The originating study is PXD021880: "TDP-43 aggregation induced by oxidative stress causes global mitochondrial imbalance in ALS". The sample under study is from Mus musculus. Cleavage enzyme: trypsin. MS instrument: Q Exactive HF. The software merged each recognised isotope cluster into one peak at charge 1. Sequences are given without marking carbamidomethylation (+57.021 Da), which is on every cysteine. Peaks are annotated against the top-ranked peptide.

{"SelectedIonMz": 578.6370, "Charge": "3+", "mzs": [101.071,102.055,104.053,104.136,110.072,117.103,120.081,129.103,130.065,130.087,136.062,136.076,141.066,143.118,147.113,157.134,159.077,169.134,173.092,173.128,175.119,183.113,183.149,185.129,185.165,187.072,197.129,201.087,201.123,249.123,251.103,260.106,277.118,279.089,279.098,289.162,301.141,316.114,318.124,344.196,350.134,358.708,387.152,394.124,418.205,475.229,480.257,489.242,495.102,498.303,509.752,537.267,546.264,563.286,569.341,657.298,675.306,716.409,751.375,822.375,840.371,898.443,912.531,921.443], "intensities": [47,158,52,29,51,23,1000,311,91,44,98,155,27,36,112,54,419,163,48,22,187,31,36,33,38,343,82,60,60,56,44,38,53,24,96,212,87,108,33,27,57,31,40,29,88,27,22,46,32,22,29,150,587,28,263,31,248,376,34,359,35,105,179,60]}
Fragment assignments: 175.119 y_1 +R, 289.162 y_3 +GG, 418.205 y_4 +E, 489.242 y_5 +A, 546.264 y_6 +G, 675.306 y_7 +E, 822.375 y_8 +F, 921.443 y_9 +V, 509.752 y_10²⁺ +P, 498.303 b_4, 569.341 b_5 +A, 716.409 b_6 +F, 358.708 b_6²⁺, 912.531 b_8 +PV, 657.298 y_7-H2O, 159.077 int. EG-CO, 169.134 int. PV-CO, 173.092 int. AE-CO, 187.072 int. EG, 197.129 int. PV, 201.087 int. AE, 249.123 int. FE-CO, 277.118 int. FE, 344.196 int. FPV, 387.152 int. EGAE, 475.229 int. QQAF, 101.071 immonium Q, 102.055 immonium E, 120.081 immonium F
Sequence: KIQQAFPVFEGAEGGR
Assignment confidence: 99%
Next best: -
Molecular formula: C78H120N22O23; Error: -0.3 ppm; Order not fixed by the main ion series: K1-Q4